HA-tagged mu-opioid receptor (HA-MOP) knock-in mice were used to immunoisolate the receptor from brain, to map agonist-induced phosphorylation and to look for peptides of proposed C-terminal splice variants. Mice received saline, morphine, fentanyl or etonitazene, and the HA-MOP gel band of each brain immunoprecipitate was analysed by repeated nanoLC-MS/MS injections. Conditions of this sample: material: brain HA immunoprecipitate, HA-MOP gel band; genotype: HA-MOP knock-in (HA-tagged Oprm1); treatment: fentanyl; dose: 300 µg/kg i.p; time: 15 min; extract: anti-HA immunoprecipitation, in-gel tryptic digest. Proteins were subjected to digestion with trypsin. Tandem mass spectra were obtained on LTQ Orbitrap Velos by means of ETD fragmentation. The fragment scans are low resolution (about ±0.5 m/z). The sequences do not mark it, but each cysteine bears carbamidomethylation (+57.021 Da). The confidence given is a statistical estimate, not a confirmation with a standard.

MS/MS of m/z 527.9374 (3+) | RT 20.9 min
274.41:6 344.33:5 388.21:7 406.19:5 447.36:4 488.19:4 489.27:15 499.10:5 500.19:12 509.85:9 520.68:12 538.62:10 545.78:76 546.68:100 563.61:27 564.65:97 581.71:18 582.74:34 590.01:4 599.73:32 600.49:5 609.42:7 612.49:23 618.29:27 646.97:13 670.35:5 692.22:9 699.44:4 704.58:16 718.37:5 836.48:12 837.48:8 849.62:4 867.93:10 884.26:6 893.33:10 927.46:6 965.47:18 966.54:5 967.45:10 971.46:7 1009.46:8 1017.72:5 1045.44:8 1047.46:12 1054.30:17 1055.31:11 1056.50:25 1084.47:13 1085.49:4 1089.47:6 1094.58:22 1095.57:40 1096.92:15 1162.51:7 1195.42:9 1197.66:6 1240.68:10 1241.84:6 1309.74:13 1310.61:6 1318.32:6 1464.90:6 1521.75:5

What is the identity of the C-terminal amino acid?
K, lysine.

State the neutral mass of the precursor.
That works out to 1580.790 Da: (m/z − 1.00728) × 3.

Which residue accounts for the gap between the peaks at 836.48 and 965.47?
Between the peaks lies a gap of 128.99, matching glutamate (E), for which the residue mass is 129.04.

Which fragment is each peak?
612.49: z5
699.44: z6 +S
836.48: z7 +H
965.47: z8 +E
1094.58: z9 +E
1309.74: z11 +NT
388.21: c3 +KQN
489.27: c4 +T
618.29: c5 +E
971.46: c8 +EHS
1084.47: c9 +L
1240.68: c10 +R

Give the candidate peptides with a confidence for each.
KQNTEEHSLRDPK (0.99)

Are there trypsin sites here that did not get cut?
The number of missed sites is 2: after K1 and R10.